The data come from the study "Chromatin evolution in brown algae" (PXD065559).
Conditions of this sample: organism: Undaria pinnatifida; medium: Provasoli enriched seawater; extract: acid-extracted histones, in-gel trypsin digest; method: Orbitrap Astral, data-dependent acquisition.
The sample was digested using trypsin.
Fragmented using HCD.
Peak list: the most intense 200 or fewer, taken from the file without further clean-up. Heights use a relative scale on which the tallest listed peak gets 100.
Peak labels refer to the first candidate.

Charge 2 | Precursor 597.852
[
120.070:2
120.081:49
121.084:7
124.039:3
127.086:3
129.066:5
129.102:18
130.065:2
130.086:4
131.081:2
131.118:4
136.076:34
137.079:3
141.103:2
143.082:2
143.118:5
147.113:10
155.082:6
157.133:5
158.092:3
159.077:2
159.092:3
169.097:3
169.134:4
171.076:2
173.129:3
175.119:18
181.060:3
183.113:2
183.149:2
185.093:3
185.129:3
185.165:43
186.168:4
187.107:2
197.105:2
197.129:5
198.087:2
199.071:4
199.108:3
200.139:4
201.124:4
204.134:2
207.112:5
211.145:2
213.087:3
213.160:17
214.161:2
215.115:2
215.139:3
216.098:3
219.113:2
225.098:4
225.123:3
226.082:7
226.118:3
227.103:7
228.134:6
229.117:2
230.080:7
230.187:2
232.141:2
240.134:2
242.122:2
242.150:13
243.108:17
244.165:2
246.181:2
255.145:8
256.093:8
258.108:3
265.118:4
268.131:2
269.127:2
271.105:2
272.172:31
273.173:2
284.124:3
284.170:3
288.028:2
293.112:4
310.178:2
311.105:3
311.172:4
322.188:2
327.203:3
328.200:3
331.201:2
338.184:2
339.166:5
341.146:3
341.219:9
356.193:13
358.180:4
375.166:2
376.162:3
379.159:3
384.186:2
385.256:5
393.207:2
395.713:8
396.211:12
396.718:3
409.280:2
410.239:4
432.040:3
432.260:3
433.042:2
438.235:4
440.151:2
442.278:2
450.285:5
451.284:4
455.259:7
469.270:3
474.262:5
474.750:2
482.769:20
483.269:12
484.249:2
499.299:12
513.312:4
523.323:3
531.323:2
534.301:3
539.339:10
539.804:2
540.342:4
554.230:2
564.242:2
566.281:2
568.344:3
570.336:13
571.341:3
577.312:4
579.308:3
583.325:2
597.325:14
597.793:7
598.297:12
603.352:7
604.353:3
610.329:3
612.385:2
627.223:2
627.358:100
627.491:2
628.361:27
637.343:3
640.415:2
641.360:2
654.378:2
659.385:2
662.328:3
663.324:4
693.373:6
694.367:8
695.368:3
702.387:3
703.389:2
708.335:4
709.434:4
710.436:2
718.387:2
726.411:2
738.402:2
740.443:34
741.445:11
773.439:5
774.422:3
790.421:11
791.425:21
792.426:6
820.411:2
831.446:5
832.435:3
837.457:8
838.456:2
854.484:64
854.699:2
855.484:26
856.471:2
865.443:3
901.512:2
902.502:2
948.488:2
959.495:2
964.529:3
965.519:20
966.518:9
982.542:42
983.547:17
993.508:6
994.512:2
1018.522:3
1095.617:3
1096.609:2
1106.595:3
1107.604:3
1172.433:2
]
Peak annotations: 175.12 (y1 +R) | 272.17 (y2 +P) | 385.26 (y3 +I) | 499.30 (y4 +N) | 570.34 (y5 +A) | 627.36 (y6 +G) | 740.44 (y7 +L) | 854.48 (y8 +N) | 982.54 (y9 +Q) | 1095.62 (y10 +L) | 213.16 (b2 +VL) | 341.22 (b3 +Q) | 455.26 (b4 +N) | 568.34 (b5 +L) | 158.09 (y1-NH3) | 255.15 (y2-NH3) | 610.33 (y6-NH3) | 837.46 (y8-NH3) | 965.52 (y9-NH3) | 539.80 (y10-NH3^2) | 438.24 (b4-NH3) | 185.17 (a2) | 129.07 (int GA) | 183.15 (int IP-CO) | 200.14 (int NL-CO) | 211.15 (int IP) | 215.12 (int QN-CO) | 228.13 (int NL) | 242.15 (int LQ) | 243.11 (int QN) | 356.19 (int LQN) | 186.17 (a2 13C) | 214.16 (b2 13C) | 273.17 (y2 13C) | 571.34 (y5 13C) | 628.36 (y6 13C) | 741.45 (y7 13C) | 838.46 (y8-NH3 13C) | 855.48 (y8 13C) | 966.52 (y9-NH3 13C) | 983.55 (y9 13C)
What it could be:
#1 VLQNLGANIPR	99%
Modified residues: none
Formula: C52H91N17O15
Monoisotopic mass: 1193.6881 Da
Explained intensity: 47%